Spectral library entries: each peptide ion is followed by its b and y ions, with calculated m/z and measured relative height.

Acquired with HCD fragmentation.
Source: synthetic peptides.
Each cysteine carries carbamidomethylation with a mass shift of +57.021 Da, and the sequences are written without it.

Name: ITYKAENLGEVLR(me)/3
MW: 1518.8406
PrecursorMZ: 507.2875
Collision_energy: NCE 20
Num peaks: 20
189.135 50 y1
215.139 260 b2
294.179 60 y5(2+)
302.219 110 y2
350.721 60 y6(2+)
401.287 260 y3
410.714 120 b7(2+)
467.256 160 b8(2+)
495.766 80 b9(2+)
530.330 220 y4
560.288 80 b10(2+)
571.830 70 y10(2+)
587.351 889 y5
653.362 999 y11(2+)
700.435 40 y6
703.886 749 y12(2+)
820.420 430 b7
933.504 60 b8
990.525 30 b9
1119.568 20 b10

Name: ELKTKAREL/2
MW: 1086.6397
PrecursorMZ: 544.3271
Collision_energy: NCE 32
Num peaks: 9
243.134 70 b2
414.259 80 b7(2+)
423.264 360 y7(2+)
478.780 280 b8(2+)
479.806 200 y8(2+)
488.283 270 y4
616.378 350 y5
717.425 999 y6
845.520 270 y7

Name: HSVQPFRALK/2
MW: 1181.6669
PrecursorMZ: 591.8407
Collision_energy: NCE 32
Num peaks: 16
147.113 430 y1
225.098 999 b2
260.197 100 y2
324.167 180 b3
331.234 70 y3
452.225 310 b4
462.246 110 b8(2+)
487.335 70 y4
518.788 390 b9(2+)
523.311 100 y9(2+)
634.404 60 y5
731.456 969 y6
859.515 450 y7
958.583 849 y8
1036.569 110 b9
1045.615 809 y9

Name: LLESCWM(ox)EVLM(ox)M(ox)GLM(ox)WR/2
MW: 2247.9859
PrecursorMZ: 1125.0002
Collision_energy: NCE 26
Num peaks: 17
175.119 350 y1
227.175 130 b2
361.198 679 y2
508.234 539 y3
678.339 460 y5
789.360 160 b6
825.375 470 y6
947.395 160 y14(2+)
972.410 889 y7
1011.916 130 y15(2+)
1065.438 110 b8
1085.494 999 y8
1164.506 500 b9
1184.562 430 y9
1424.626 140 b11
1460.641 330 y11
1646.720 130 y12

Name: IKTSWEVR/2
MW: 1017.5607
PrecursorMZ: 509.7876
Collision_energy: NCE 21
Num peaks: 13
175.119 20 y1
242.186 380 b2
274.187 110 y2
343.234 60 b3
403.230 20 y3
430.266 10 b4
453.246 320 y7(2+)
589.309 40 y4
676.341 130 y5
745.388 50 b6
777.389 999 y6
844.456 10 b7
905.484 20 y7

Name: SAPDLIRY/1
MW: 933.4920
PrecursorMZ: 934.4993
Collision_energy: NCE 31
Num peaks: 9
159.076 20 b2
338.182 100 y2
371.156 90 b4
451.266 60 y3
484.240 230 b5
564.350 999 y4
597.324 50 b6
753.425 190 b7
776.430 70 y6

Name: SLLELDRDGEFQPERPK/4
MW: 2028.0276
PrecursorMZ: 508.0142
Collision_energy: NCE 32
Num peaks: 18
147.113 20 y1
201.123 240 b2
244.166 20 y2
313.685 220 y5(2+)
400.267 40 y3
443.250 10 b4
451.248 20 y7(2+)
529.309 40 y4
529.602 20 y13(3+)
572.616 40 y14(3+)
610.311 110 y15(3+)
626.362 999 y5
679.844 30 y11(2+)
754.421 50 y6
793.900 230 y13(2+)
858.421 130 y14(2+)
901.489 20 y7
1128.553 30 b10

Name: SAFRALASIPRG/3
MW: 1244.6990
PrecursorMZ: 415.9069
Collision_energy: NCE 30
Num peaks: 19
159.076 140 b2
165.100 70 y3(2+)
231.627 20 b4(2+)
267.145 20 b5(2+)
323.687 30 b6(2+)
329.193 739 y3
442.277 120 y4
462.246 70 b4
470.788 60 y9(2+)
529.309 490 y5
533.283 150 b5
544.322 999 y10(2+)
579.841 260 y11(2+)
600.346 310 y6
646.367 190 b6
713.430 40 y7
717.404 90 b7
784.468 40 y8
804.436 170 b8

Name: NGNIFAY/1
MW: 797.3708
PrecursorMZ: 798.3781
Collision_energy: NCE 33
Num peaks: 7
172.072 360 b2
182.081 50 y1
253.118 40 y2
286.115 999 b3
399.199 340 b4
546.267 40 b5
617.304 50 b6

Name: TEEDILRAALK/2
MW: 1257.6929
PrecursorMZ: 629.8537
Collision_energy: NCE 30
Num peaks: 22
147.113 729 y1
231.098 799 b2
260.197 350 y2
360.140 110 b3
402.271 90 y4
450.287 70 y8(2+)
464.740 130 b8(2+)
475.167 340 b4
500.259 150 b9(2+)
514.809 549 y9(2+)
556.801 60 b10(2+)
558.372 240 y5
579.330 310 y10(2+)
588.251 80 b5
671.456 400 y6
784.540 230 y7
857.436 110 b7
899.567 410 y8
928.473 90 b8
999.511 599 b9
1028.610 999 y9
1112.595 739 b10

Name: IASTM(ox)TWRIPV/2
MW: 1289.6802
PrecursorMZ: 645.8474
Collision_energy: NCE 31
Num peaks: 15
185.128 320 b2
215.139 999 y2
272.160 80 b3
328.223 90 y3
482.239 170 b8(2+)
484.324 130 y4
510.271 90 y8(2+)
670.404 170 y5
771.451 320 y6
918.487 130 y7
963.472 230 b8
1019.534 100 y8
1076.556 250 b9
1106.566 270 y9
1177.603 70 y10

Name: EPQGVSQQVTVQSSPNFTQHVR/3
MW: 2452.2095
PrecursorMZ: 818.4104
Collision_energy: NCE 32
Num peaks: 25
175.119 180 y1
274.187 70 y2
355.161 50 b3
411.246 100 y3
499.762 300 y8(2+)
511.251 80 b5
539.305 100 y4
543.278 60 y9(2+)
640.353 170 y5
700.357 70 y12(2+)
726.342 70 b7
750.881 50 y13(2+)
787.421 180 y6
800.416 130 y14(2+)
854.400 140 b8
901.464 150 y7
953.469 60 b9
971.990 140 y17(2+)
998.517 999 y8
1085.549 320 y9
1172.581 599 y10
1300.639 470 y11
1399.708 210 y12
1500.755 260 y13
1599.824 50 y14

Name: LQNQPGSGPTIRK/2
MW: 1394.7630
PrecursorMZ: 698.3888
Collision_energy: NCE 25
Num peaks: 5
242.150 333 b2
484.251 333 b4
577.817 333 y11(2+)
912.526 999 y9
1154.628 166 y11